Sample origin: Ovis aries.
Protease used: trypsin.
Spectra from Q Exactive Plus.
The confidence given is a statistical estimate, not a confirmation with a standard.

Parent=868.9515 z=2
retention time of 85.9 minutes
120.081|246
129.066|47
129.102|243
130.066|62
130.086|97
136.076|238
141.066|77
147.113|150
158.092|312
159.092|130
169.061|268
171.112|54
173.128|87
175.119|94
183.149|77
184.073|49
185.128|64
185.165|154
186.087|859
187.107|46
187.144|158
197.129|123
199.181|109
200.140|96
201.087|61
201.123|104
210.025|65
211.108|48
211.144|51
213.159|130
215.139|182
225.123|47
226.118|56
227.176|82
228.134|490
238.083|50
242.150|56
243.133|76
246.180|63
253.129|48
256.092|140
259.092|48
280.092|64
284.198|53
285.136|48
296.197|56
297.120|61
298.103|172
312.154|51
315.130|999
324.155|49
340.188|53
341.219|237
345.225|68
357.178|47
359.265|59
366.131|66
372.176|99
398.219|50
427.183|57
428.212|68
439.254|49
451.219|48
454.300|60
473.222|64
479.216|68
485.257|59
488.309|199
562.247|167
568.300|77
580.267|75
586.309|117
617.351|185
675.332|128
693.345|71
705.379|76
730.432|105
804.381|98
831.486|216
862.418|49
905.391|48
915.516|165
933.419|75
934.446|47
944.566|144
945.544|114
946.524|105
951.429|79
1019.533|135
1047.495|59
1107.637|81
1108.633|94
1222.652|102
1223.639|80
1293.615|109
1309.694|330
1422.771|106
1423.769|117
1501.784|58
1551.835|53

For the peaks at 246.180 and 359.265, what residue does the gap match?
The spacing comes out at 113.085. That corresponds to leucine or isoleucine (L/I), residue mass 113.084.

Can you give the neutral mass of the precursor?
Mass (neutral) 1735.888 Da, computed as (m/z − 1.00728) × 2.

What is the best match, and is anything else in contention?
NAEISDYLTIEELVK
Confidence: confident

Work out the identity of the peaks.
315.130 b3+, 186.087 b2+, 1309.694 y11+, 158.092 a2+, 169.061 b2-NH3+, 129.102 y1-H2O+, 136.076 imm. Y, 831.486 y7+, 488.309 y4+, 617.351 y5+, 215.139 internal LT, 298.103 b3-NH3+, 187.144 internal LT-CO, 185.165 internal LV-CO, 147.113 y1+, 944.566 y8+, 213.159 internal LV, 197.129 internal LT-H2O, 1423.769 y12+ isotope, 1422.771 y12+, 730.432 y6+, 201.123 internal IS, 1222.652 y10+, 372.176 internal IEE, 130.086 y1-NH3+, 1108.633 y9+ isotope, 173.128 internal IS-CO, 1107.637 y9+, 243.133 internal EI, 428.212 b4+, 479.216 internal ISDY, 366.131 internal SDY, 473.222 internal TIEE, 246.180 y2+, 201.087 internal AE, 297.120 b3-H2O+, 359.265 y3+, 485.257 internal IEEL, 1551.835 y13+, 259.092 internal EE, 225.123 internal EI-H2O